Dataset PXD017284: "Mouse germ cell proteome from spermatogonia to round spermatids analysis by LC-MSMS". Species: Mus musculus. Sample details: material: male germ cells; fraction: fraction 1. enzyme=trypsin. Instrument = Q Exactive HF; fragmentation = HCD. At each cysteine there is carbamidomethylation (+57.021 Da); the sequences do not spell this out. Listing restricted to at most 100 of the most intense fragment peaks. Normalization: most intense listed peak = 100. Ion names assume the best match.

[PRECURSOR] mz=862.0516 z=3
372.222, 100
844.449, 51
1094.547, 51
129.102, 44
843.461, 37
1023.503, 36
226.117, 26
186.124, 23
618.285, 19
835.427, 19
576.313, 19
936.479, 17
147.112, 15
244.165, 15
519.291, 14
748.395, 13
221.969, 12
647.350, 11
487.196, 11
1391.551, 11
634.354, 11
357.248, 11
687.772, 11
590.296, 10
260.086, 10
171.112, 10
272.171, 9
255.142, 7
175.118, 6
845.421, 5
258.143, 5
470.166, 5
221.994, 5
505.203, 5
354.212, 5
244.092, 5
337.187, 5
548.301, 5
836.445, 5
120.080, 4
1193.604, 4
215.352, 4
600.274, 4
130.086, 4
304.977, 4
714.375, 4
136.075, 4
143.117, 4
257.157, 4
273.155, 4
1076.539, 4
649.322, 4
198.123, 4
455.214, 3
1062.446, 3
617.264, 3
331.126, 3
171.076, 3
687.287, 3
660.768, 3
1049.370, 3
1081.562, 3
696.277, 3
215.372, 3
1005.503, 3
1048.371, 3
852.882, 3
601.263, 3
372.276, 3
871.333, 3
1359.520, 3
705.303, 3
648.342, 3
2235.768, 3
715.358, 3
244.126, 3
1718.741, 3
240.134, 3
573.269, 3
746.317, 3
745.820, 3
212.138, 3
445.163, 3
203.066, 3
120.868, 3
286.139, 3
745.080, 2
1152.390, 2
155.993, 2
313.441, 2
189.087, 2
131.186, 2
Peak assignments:
147.112 y1
372.222 y3
519.291 y4
576.313 y5
647.350 y6
748.395 y7
835.427 y8
936.479 y9
1023.503 y10
1094.547 y11
1193.604 y12
186.124 b2
273.155 b3
617.264 b6
660.768 b13(2+)
1391.551 b14
696.277 b14(2+)
745.820 b15(2+)
129.102 y1-18
130.086 y1-17
258.143 y2-17
354.212 y3-18
1005.503 y10-18
1076.539 y11-18
255.142 b3-18
687.772 b14-17(2+)
143.117 internal AV-28
171.076 internal ST-18
171.112 internal AV
189.087 internal ST
198.123 internal PQ-28
203.066 internal DS
226.117 internal PQ
244.092 internal QD
260.086 internal DSG
286.139 internal DAV
331.126 internal QDS
445.163 internal SNQD
120.080 Imm-F
746.317 b15(2+) M+1
Top candidate: GKSPSCSNQDSGDAVASTSTAGFPQK
Chance of being right: 99%
Competing matches: none in contention
Modified residues: only the fixed ones; Elemental formula: C104H166N32O43S; Monoisotopic mass: 2583.1507 Da; Intensity explained: 61%; Bonds covered: 15 of 25; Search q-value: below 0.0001; Source protein: Melanoma-associated antigen B4 (Mageb4, A2A9R3); Position in protein: 36-61; Observed mass: 2583.133 Da